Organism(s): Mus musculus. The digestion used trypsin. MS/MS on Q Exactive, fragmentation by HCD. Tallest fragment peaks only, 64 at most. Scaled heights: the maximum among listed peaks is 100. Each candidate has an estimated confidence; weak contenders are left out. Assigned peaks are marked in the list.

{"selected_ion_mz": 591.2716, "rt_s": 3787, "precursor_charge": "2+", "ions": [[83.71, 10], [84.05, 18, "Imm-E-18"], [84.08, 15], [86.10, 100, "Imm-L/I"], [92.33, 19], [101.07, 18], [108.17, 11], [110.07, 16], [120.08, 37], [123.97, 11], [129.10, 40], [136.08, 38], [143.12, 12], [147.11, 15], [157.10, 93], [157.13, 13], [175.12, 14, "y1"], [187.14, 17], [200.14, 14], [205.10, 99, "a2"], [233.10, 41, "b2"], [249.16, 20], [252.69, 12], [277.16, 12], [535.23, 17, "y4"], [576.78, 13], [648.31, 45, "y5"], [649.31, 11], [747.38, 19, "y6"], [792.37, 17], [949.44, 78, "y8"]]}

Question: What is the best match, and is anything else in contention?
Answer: TMSDVLC(cam)AER 99%

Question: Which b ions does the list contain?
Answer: b2.

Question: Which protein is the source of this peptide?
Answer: Piezo-type mechanosensitive ion channel component 1 (Piezo1, E2JF22), residues 1529 to 1538 (other genes whose proteins hold it: 1).

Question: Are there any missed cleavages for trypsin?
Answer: No.

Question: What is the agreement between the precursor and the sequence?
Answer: Theory gives m/z 591.2681; the error is then +5.9 ppm.